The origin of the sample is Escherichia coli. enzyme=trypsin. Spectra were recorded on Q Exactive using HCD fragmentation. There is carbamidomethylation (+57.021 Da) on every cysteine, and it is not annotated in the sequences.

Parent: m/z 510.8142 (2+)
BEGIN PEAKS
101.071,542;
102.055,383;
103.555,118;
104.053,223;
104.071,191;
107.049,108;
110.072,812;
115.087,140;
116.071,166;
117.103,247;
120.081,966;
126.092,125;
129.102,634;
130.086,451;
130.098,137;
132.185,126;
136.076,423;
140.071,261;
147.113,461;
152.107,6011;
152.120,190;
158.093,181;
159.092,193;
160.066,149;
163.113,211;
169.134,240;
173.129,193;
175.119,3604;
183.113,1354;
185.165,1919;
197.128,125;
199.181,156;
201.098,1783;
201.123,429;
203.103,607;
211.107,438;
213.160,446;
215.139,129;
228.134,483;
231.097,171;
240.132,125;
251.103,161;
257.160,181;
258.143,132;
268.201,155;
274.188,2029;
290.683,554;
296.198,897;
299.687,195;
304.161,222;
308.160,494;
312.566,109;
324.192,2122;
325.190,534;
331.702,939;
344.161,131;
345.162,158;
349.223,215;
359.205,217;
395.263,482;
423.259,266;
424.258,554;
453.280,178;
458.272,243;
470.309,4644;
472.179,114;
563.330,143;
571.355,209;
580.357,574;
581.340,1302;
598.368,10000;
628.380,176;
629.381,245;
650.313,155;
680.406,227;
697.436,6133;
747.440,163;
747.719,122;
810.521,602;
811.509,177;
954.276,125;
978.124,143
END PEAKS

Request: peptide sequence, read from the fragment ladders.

Neutral precursor mass: 1019.614 Da, from m/z 510.8142 at charge 2+.

In the y series, reading runs from the C-terminus and begins at water plus a proton (19.018):
y1 175.119: +156.101 = R
y2 274.188: +99.069 = V
y 470.309: +196.121 = possibly P + V (order not shown)
y 598.368: +128.059 = Q
y 697.436: +99.068 = V
y 810.521: +113.085 = L/I
How far from the last y ion to MH+? 210.10 = a gap, left open

From the N-terminus, the b series, with one proton (1.007) as its origin:
b 211.107: +210.100 = a gap, left open
b 324.192: +113.085 = L/I
b 423.259: +99.067 = V
b 747.440: +324.181 = a gap, left open
Step from the final b ion to the whole peptide (MH+ - H2O): 255.17 = possibly R + V (order not shown)

What the steps support is [210.100 Da]LVQ[196.121 Da]VR; they leave the rest open. L is written for L/I.

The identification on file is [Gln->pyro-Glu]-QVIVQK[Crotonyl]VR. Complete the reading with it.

210.100 = [Gln->pyro-Glu]-QV (calculated 210.100)
196.121 = K[Crotonyl] (calculated 196.121)
Calculated mass 1019.613 Da; observed 1019.614 Da.

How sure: 0.99
Peak annotations:
  598.368 y4
  697.436 y5
  470.309 y3
  175.119 y1
  324.192 b3
  274.188 y2
  185.165 int. VI-CO
  183.113 a2
  581.340 y4-NH3
  296.198 a3
  810.521 y6
  580.357 y4-H2O
  424.258 int. VQK[Crotonyl]
  101.071 immonium Q
  325.190 int. QK[Crotonyl]
  228.134 int. VQ
  395.263 a4
  213.160 int. VI
  211.107 b2
  423.259 b4
  680.406 y5-NH3
  349.223 y5 2+
  299.687 y4 2+
  257.160 y2-NH3
  158.093 y1-NH3
  453.280 y3-NH3
  747.440 b6